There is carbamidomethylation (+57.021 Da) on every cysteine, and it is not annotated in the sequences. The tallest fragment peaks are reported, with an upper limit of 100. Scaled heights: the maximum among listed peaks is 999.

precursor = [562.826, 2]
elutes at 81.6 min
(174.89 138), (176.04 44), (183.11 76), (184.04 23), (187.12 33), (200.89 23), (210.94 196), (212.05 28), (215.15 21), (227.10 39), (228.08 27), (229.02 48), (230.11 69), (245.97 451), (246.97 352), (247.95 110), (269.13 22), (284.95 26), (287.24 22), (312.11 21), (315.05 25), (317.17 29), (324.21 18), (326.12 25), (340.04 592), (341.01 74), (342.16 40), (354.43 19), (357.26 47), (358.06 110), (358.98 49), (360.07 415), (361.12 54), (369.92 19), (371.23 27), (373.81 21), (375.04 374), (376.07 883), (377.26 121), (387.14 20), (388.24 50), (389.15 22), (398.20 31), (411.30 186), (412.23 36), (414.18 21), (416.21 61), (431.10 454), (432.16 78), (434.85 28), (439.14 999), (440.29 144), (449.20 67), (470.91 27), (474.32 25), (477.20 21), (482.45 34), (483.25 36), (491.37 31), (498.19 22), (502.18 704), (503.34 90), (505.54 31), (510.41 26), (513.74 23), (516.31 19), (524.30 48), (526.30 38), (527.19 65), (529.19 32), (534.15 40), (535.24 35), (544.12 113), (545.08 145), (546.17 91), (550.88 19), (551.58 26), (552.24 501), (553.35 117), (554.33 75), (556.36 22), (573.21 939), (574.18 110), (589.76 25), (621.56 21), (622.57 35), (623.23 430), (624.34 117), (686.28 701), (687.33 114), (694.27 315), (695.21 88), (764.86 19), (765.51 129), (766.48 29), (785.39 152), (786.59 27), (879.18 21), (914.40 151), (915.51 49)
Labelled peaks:
- 174.89: y1+
- 245.97: y2+
- 360.07: y3+
- 431.10: y4+
- 502.18: y5+
- 573.21: y6+
- 686.28: y7+
- 785.39: y8+
- 914.40: y9+
- 210.94: b2+
- 340.04: b3+
- 439.14: b4+
- 552.24: b5+
- 623.23: b6+
- 694.27: b7+
- 229.02: y2-NH3+
- 534.15: b5-H2O+
- 183.11: a2+
- 312.11: a3+
- 361.12: y3+ iso1
- 432.16: y4+ iso1
- 440.29: b4+ iso1
- 503.34: y5+ iso1
- 553.35: b5+ iso1
- 574.18: y6+ iso1
- 624.34: b6+ iso1
- 687.33: y7+ iso1
- 695.21: b7+ iso1
- 786.59: y8+ iso1
- 915.51: y9+ iso1
Peptide matches: {"[+26.0157]-LAEVLAAANAR": 0.90}
Modified residues: an acetaldehyde adduct on the N-terminus | Bonds covered: 9 of 10 | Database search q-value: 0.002 | Protein: Large ribosomal subunit protein bL9 (rplI, P0A7R3) | Taxon: Escherichia coli

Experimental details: The origin of the sample is Escherichia coli. Sample conditions: material: cells. Peptides were generated by digestion with trypsin. The fragmentation method was CID, and the measurements were made on LTQ Orbitrap Elite. Low-resolution MS/MS; allow 0.5 m/z on fragment masses.